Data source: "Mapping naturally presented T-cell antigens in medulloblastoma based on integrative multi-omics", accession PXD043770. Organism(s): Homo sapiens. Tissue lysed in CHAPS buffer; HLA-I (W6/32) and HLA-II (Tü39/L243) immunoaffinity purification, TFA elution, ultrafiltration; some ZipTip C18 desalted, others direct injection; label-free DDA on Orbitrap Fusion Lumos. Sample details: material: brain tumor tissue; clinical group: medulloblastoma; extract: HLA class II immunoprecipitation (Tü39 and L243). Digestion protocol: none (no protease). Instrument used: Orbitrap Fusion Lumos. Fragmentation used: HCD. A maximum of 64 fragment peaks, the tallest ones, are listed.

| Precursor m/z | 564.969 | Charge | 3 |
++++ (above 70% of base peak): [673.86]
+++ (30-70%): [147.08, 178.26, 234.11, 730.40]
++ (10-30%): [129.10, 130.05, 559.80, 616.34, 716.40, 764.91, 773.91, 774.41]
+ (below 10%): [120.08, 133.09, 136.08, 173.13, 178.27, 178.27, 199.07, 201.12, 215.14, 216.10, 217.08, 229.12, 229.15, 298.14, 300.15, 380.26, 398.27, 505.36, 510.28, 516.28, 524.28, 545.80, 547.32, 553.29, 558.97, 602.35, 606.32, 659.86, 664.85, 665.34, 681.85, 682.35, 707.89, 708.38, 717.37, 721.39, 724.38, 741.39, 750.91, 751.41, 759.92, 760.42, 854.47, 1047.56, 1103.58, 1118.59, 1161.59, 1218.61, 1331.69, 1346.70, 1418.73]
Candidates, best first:
1. KGGSYLGREVALDLSQ | 90%
Mods: none; Chemical formula: C73H121N21O25; Share of listed intensity explained: 71%; Protein's organism: Homo sapiens; Neutral mass: 1691.885 Da; Order not shown by the fragments: K1-L6, G7-V10
Peak labels:
147.08,y1
234.11,y2
606.32,b6
1047.56,b10
524.28,b10^2+
1118.59,b11
559.80,b11^2+
616.34,b12^2+
1346.70,b13
673.86,b13^2+
730.40,b14^2+
773.91,b15^2+
130.05,y1-NH3
216.10,y2-H2O
217.08,y2-NH3
717.37,y13-NH3^2+
664.85,b13-H2O^2+
665.34,b13-NH3^2+
721.39,b14-H2O^2+
764.91,b15-H2O^2+
558.97,prec-H2O^3+
173.13,internal LS-CO
201.12,internal LS
229.12,internal EV
300.15,internal EVA
136.08,imm(Y)
774.41,b15^2+ 13C